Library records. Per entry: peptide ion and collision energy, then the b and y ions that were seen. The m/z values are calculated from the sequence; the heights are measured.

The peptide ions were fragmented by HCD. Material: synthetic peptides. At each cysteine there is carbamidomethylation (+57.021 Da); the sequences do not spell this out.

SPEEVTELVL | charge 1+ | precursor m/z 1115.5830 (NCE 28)
185.092 4 b2
314.135 10 b3
443.177 61 b4
542.246 78 b5
643.293 33 b6
772.336 81 b7
885.420 100 b8
984.488 50 b9

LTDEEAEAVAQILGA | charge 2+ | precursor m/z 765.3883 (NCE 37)
147.076 32 y2
215.139 24 b2
260.160 40 y3
330.166 10 b3
588.251 18 b5
659.288 21 b6
788.331 33 b7
859.368 100 b8
958.436 49 b9
1029.474 20 b10
1157.532 7 b11

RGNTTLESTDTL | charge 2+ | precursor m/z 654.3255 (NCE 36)
132.102 20 y1
214.130 1 b2
233.150 47 y2
322.180 3 b6^2
328.173 4 b3
348.177 2 y3
386.701 4 b7^2
429.220 8 b4
430.217 3 b8^2
449.224 1 y4
530.268 42 b5
588.778 1 b11^2
643.352 68 b6
772.395 100 b7
859.427 29 b8
960.474 18 b9
1075.501 89 b10
1176.549 6 b11

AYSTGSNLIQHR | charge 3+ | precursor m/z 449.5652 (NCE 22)
175.119 1 y1
235.108 13 b2
277.164 1 y4^2
312.178 2 y2
322.140 1 b3
333.706 1 y5^2
390.727 1 y6^2
434.243 1 y7^2
440.236 6 y3
462.754 9 y8^2
513.278 12 y9^2
553.320 4 y4
556.794 100 y10^2
638.326 8 y11^2
666.405 1 y5
780.448 1 y6
794.368 1 b8
867.480 1 y7
924.501 1 y8

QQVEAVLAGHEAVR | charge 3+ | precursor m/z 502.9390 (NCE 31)
175.119 23 y1
257.124 13 b2
274.187 3 y2
306.167 33 y5^2
334.677 30 y6^2
345.224 18 y3
370.196 44 y7^2
426.738 76 y8^2
474.267 33 y4
476.272 44 y9^2
511.791 63 y10^2
576.312 54 y11^2
611.326 23 y5
625.846 35 y12^2
668.347 89 y6
739.385 100 y7
852.469 56 y8
951.537 9 y9
1022.574 8 y10

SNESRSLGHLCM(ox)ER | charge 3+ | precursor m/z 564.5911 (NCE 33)
175.119 29 y1
202.082 28 b2
304.162 5 y2
331.125 3 b3
362.659 9 y5^2
416.201 2 b8^2
431.189 24 y6^2
451.197 11 y3
459.700 14 y7^2
484.731 90 b9^2
541.273 29 b10^2
559.758 6 y9^2
574.258 5 b5
611.228 68 y4
621.288 11 b11^2
681.324 23 y11^2
694.806 6 b12^2
724.312 67 y5
745.846 29 y12^2
759.327 10 b13^2
774.374 18 b7
802.867 11 y13^2
831.396 100 b8
918.392 8 y7
968.454 24 b9
1081.538 3 b10

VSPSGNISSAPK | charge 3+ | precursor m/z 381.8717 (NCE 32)
147.113 32 y1
187.108 47 b2
244.166 100 y2
315.203 24 y3
402.235 6 y4
479.254 10 y10^2
489.267 35 y5
602.351 14 y6
716.394 5 y7
773.415 21 y8
860.447 36 y9

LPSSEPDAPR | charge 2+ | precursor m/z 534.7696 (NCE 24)
175.119 1 y1
211.144 10 b2
272.172 2 y2
278.148 2 y5^2
298.176 3 b3
342.669 1 y6^2
343.209 11 y3
385.208 2 b4
429.701 2 y8^2
458.236 1 y4
478.228 100 y9^2
514.251 13 b5
555.289 31 y5
684.331 5 y6
726.330 5 b7
771.363 9 y7
797.368 1 b8
858.395 27 y8
955.448 6 y9

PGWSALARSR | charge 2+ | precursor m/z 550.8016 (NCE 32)
155.081 63 b2
175.119 100 y1
262.151 22 y2
341.161 37 b3
380.725 22 y7^2
428.193 23 b4
463.746 6 b9^2
473.764 64 y8^2
489.289 19 y4
499.230 15 b5
502.275 66 y9^2
602.373 22 y5
612.314 7 b6
673.410 29 y6
683.351 6 b7
760.442 95 y7
839.452 10 b8
926.484 26 b9
1003.543 22 y9

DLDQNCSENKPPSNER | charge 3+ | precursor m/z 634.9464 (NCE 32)
175.119 6 y1
229.118 29 b2
344.145 9 b3
350.175 26 y6^2
471.244 5 y8^2
579.281 19 y10^2
586.247 5 b5
602.289 26 y5
659.296 21 y11^2
699.342 100 y6
716.318 43 y12^2
780.347 19 y13^2
837.860 77 y14^2
941.480 7 y8

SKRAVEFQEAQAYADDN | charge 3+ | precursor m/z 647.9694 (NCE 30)
133.061 80 y1
248.088 31 y2
363.115 14 y3
372.235 2 b3
434.152 10 y4
443.272 2 b4
473.759 6 b8^2
538.280 15 b9^2
542.341 7 b5
573.799 28 b10^2
597.215 3 y5
637.828 51 b11^2
671.383 11 b6
673.347 100 b12^2
754.878 32 b13^2
790.397 14 b14^2
818.452 6 b7
847.910 16 b15^2
905.424 18 b16^2
946.510 8 b8
1075.553 7 b9
1146.590 11 b10
1274.649 4 b11
1345.686 5 b12

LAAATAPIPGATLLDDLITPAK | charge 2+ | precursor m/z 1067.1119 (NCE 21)
147.113 1 y1
185.128 1 b2
256.166 8 b3
315.203 17 y3
327.203 10 b4
416.250 15 y4
428.250 24 b5
499.287 100 b6
529.334 1 y5
596.340 6 b7
642.419 1 y6
709.424 39 b8
712.903 10 y14^2
757.445 2 y7
806.477 1 b9
817.972 15 y16^2
853.490 11 y17^2
863.499 1 b10
872.472 2 y8
904.014 6 y18^2
934.536 2 b11
939.533 3 y19^2
975.051 4 y20^2
985.556 2 y9
1098.641 1 y10
1199.688 5 y11
1270.725 1 y12
1327.747 2 y13
1424.800 56 y14
1491.805 1 b16
1537.884 2 y15
1634.936 63 y16
1705.974 7 y17
1717.974 1 b18
1807.021 2 y18
1819.021 1 b19